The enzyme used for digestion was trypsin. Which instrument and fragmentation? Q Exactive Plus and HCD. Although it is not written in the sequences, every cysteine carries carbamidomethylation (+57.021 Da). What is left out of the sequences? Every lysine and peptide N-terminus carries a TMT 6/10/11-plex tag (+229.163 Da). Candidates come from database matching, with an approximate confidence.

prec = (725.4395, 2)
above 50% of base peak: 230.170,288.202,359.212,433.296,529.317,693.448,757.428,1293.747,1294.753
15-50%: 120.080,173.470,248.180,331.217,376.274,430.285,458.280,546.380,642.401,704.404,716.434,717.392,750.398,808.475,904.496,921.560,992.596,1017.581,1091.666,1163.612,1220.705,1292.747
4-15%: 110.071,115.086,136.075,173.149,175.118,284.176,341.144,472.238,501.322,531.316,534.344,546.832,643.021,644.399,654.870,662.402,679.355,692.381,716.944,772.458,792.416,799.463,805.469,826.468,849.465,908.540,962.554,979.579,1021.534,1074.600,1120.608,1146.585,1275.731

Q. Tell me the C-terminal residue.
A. Lysine (K).

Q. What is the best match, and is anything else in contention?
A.
1. EVALDFIGK	99%

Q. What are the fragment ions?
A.
376.274	y1
433.296	y2
546.380	y3
693.448	y4
808.475	y5
921.560	y6
992.596	y7
1091.666	y8
359.212	b1
458.280	b2
529.317	b3
642.401	b4
757.428	b5
904.496	b6
1017.581	b7
1074.600	b8
331.217	a1
430.285	a2
501.322	a3
716.434	p-H2O++
120.080	imm(F)
230.170	intact tag
Likely co-fragmented peptide: YQTGAVLFGEPCTNAQHSFFQLVHQGTK/5 at m/z 725.57, with y3 534.344, y4 662.402, b4 679.355, b5 750.398, y5 799.463, b6 849.465, b7 962.554